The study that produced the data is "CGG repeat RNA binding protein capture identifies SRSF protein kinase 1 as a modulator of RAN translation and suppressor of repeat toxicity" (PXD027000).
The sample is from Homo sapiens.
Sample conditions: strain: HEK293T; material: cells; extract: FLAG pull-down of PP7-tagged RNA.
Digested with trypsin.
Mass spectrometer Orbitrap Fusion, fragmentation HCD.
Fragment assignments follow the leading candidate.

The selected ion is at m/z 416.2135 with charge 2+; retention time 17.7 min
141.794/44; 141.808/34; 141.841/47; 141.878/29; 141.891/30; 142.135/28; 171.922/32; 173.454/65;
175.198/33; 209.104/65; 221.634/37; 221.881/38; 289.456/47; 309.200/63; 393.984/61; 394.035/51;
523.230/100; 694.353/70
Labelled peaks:
- 309.200: y3
- 694.353: y7
- 209.104: b2
- 523.230: b5
Call: HAAENPGK[+8.0142]
Reliability: 45%
Competing matches: another sequence or form 55%